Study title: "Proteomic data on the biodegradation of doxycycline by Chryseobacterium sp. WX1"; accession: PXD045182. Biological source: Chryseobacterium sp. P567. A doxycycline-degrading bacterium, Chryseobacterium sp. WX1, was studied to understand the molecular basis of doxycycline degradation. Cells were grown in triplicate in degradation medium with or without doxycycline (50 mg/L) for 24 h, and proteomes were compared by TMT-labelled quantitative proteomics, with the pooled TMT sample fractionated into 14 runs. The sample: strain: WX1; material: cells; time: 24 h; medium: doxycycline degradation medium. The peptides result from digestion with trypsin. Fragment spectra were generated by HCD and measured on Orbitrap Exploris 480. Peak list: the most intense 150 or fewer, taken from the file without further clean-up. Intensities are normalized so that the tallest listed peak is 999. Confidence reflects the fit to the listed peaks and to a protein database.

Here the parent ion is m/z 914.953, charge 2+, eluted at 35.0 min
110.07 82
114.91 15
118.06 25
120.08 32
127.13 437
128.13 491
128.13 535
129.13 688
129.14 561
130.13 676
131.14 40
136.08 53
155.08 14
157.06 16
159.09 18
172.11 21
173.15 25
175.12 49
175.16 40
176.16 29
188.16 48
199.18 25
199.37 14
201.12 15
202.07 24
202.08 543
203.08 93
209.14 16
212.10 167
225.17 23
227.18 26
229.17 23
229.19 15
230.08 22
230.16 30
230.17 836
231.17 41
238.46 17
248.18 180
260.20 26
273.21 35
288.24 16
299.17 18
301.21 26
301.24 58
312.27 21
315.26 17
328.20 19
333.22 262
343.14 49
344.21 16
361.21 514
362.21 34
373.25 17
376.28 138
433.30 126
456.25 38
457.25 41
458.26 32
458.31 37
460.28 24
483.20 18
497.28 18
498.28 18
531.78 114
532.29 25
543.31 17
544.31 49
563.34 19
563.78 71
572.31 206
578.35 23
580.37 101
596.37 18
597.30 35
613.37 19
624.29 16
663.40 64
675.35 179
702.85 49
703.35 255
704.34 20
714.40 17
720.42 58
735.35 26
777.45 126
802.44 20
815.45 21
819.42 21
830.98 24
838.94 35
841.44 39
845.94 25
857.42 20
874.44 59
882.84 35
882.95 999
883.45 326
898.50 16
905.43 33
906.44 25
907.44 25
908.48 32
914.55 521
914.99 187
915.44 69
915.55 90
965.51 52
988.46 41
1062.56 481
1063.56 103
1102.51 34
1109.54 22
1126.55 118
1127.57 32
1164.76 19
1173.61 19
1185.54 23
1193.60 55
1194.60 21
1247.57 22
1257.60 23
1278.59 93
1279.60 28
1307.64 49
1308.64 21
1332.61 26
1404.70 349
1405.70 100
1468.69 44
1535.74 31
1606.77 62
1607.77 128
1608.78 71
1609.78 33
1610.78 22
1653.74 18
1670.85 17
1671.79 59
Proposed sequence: [+229.1629]-MPNMPGMGGM[+15.9949]FGK[+229.1629], probability 99%
Mods: a TMT 6/10/11-plex tag on the N-terminus, oxidation on M10 and a TMT 6/10/11-plex tag on K13
Bonds covered: 10 of 12
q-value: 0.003
Residues whose order the peaks leave open: P5-G6
Fragment matches: 376.28 [y1+ +K[+229.1629]], 433.30 [y2+ +G], 580.37 [y3+ +F], 841.44 [y6+ +GGM[+15.9949]], 1126.55 [y9+ +PGM], 563.78 [y9++], 1257.60 [y10+ +M], 1468.69 [y12+ +PN], 361.21 [b1+ +[+229.1629]-M], 458.26 [b2+ +P], 572.31 [b3+ +N], 703.35 [b4+ +M], 857.42 [b6+ +PG], 988.46 [b7+ +M], 1102.51 [b9+ +GG], 563.34 [y3-NH3+], 663.40 [y4-CH4SO+], 720.42 [y5-CH4SO+], 777.45 [y6-CH4SO+], 908.48 [y7-CH4SO+], 965.51 [y8-CH4SO+], 1062.56 [y9-CH4SO+], 1109.54 [y9-NH3+], 531.78 [y9-CH4SO++], 1193.60 [y10-CH4SO+], 1307.64 [y11-CH4SO+], 1404.70 [y12-CH4SO+], 1185.54 [b10-CH4SO+], 1332.61 [b11-CH4SO+], 333.22 [a1+], 544.31 [a3+], 675.35 [a4+], 882.95 [precursor-CH4SO++], 343.14 [int(PNM)], 120.08 [imm. F], 230.17 [whole tag], 127.13 [reporter], 128.13 [reporter], 128.13 [reporter], 129.13 [reporter], 129.14 [reporter], 130.13 [reporter], 131.14 [reporter], 231.17 [whole tag isotope], 362.21 [b1+ isotope], 532.29 [y9-CH4SO++ isotope], 704.34 [b4+ isotope], 883.45 [precursor-CH4SO++ isotope], 1063.56 [y9-CH4SO+ isotope], 1127.57 [y9+ isotope], 1194.60 [y10-CH4SO+ isotope], 1308.64 [y11-CH4SO+ isotope], 1405.70 [y12-CH4SO+ isotope]